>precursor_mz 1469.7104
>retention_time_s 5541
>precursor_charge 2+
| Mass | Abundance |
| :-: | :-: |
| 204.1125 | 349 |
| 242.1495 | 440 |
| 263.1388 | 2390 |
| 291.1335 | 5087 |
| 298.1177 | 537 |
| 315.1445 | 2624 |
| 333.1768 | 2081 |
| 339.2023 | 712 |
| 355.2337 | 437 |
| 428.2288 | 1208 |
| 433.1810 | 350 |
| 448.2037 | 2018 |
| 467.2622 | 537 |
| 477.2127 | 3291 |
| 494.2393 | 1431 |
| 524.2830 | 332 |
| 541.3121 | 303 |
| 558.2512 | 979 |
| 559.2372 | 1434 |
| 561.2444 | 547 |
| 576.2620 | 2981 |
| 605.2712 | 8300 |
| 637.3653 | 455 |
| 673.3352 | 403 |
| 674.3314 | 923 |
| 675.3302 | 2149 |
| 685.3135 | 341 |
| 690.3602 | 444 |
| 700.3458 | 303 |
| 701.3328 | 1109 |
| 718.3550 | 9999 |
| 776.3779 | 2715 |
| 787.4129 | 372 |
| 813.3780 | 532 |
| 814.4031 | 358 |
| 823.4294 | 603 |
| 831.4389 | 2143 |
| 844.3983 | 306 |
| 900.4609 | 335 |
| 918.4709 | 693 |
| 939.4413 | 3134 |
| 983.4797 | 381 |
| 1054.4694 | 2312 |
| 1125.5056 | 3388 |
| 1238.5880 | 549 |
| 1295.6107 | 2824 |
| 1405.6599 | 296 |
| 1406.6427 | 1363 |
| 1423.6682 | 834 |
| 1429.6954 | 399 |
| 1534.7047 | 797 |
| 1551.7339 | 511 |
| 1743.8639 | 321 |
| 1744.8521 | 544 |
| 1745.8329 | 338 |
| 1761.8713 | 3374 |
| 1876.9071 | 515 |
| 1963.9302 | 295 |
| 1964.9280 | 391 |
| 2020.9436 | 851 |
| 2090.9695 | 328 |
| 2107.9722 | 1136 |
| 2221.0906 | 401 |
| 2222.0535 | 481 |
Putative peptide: [Delta:H(2)C(2)]-TYWQLLSGSDPLQQGIADYTVQDGEK, 0.85
Calculated mass: 2937.4032 Da | Error: +1.0 ppm | Explained intensity: 89% | From protein: Transcobalamin 1 (TCN1, A0A0B4UD87) | Residues: 384-409 | Precursor neutral mass: 2937.406 Da | Order taken from the database: T1-Y2, P11-L12, G24-K26
Assignments: 242.1495 int. QL; 263.1388 a2; 291.1335 b2; 315.1445 int. WQ; 333.1768 y3; 339.2023 int. PLQ; 355.2337 int. QLL; 428.2288 int. WQL; 448.2037 y4; 467.2622 int. PLQQ; 477.2127 b3; 524.2830 int. PLQQG; 541.3121 int. WQLL; 558.2512 y5-H2O; 559.2372 y5-NH3; 576.2620 y5; 605.2712 b4; 637.3653 int. PLQQGI; 675.3302 y6; 690.3602 a5; 700.3458 b5-H2O; 701.3328 b5-NH3; 718.3550 b5; 776.3779 y7; 831.4389 b6; 900.4609 b7-H2O; 918.4709 b7; 939.4413 y8; 1054.4694 y9; 1125.5056 y10; 1238.5880 y11; 1295.6107 y12; 1405.6599 y13-H2O; 1406.6427 y13-NH3; 1423.6682 y13; 1534.7047 y14-NH3; 1551.7339 y14; 1743.8639 y16-H2O; 1744.8521 y16-NH3; 1761.8713 y16; 1876.9071 y17; 1963.9302 y18; 1964.9280 y18+i; 2020.9436 y19; 2107.9722 y20

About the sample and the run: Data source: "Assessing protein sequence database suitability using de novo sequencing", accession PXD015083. Recorded for this sample: organism: Leucoraja erinacea (little skate); material: ampullae of Lorenzini hydrogel; extract: tryptic digest, MCX solid phase extraction. The digest was prepared with trypsin. Method used for fragmentation: HCD.